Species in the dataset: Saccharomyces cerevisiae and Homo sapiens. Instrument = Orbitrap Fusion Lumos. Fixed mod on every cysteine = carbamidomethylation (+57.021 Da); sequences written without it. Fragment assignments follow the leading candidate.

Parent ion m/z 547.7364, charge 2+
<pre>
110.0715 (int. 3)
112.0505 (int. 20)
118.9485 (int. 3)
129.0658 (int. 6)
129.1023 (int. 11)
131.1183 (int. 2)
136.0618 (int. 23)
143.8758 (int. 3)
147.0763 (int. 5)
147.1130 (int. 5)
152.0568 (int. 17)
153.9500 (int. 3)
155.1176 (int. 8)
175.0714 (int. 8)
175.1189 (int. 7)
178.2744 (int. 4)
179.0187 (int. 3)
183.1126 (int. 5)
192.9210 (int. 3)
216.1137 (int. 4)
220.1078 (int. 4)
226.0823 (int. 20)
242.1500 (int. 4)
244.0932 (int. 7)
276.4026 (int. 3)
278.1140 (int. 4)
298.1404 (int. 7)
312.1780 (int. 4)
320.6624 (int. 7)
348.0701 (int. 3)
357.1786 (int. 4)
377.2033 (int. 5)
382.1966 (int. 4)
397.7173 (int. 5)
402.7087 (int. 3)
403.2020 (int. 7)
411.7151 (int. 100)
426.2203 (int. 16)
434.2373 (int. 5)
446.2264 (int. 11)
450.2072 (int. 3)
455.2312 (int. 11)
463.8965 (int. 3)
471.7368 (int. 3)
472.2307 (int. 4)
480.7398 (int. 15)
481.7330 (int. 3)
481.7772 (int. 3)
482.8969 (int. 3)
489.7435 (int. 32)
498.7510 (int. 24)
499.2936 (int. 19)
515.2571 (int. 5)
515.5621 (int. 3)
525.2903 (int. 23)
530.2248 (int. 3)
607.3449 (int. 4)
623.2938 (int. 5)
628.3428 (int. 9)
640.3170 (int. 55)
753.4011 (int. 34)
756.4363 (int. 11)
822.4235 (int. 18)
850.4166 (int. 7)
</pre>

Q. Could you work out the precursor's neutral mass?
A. It is 1093.458 Da, since (m/z − 1.00728) × 2 gives that value.

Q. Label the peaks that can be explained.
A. H immonium at 110.07, a2+ at 147.08, b2+ at 175.07, y1+ at 175.12, b3-H3PO4+ at 244.09, y2+ at 312.18, y5++ at 320.66, b4-H3PO4+ at 357.18, y6++ at 377.20, y7-H3PO4++ at 411.72, y3+ at 426.22, y8-H3PO4++ at 455.23, precursor-H3PO4++ at 498.75, y4+ at 525.29, y5-NH3+ at 623.29, y5+ at 640.32, y6+ at 753.40, y7-H3PO4+ at 822.42

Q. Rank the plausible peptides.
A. SSS[Phospho]IDVNHR
Probability: 0.99

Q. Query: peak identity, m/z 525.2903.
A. The annotation at m/z 525.2903 is y4+, which stands for the last 4 residues (VNHR), charge 1+.

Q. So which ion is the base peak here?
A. m/z 411.7151 is labelled y7-H3PO4++, which refers to the last 7 residues (SIDVNHR), charge 2+ after loss of phosphoric acid.

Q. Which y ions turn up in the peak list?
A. y1, y2, y3, y4, y5 and y6.

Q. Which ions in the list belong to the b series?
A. b2.